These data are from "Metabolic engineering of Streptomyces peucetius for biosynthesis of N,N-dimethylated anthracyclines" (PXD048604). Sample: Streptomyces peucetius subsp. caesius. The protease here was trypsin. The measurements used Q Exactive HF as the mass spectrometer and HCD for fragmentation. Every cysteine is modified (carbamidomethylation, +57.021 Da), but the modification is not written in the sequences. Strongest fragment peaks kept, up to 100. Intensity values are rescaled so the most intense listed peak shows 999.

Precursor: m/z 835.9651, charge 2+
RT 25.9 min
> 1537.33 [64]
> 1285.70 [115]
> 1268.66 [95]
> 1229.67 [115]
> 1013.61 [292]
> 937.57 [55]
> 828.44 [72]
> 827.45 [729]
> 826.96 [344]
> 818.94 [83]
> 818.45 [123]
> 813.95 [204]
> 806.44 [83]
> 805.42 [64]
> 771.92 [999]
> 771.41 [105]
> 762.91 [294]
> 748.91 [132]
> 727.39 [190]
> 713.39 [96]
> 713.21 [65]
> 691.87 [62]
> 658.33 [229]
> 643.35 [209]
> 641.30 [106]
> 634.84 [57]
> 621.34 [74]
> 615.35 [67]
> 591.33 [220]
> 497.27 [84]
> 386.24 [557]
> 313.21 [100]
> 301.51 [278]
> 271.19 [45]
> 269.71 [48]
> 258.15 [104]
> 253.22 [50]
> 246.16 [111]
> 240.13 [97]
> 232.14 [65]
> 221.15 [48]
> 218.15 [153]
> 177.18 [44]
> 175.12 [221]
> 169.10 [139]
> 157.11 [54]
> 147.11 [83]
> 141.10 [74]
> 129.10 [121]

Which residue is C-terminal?
It is lysine (K).

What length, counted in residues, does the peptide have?
The peptide has 15 residues.

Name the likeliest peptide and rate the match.
RRETDLALTTQPAAK [high, 99%]

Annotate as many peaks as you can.
147.11,y1 +K
218.15,y2 +A
386.24,y4 +PA
615.35,y6 +TQ
1013.61,y10
1229.67,y12 +TD
313.21,b2 +RR
658.33,b5 +ETD
771.41,b6 +L
1285.70,b11
643.35,b11 2+
691.87,b12 2+ +P
727.39,b13 2+ +A
762.91,b14 2+ +A
129.10,y1-H2O
497.27,y5-NH3
748.91,y14-H2O 2+
641.30,b5-NH3
1268.66,b11-NH3
634.84,b11-NH3 2+
826.96,precursor-H2O 2+
827.45,precursor-NH3 2+
141.10,internal-PA-CO
169.10,internal-PA
240.13,internal-PAA

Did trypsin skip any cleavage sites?
The chain stayed uncut after R1 and R2, which makes 2.

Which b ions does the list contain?
b2, b5, b6, b11, b12, b13 and b14.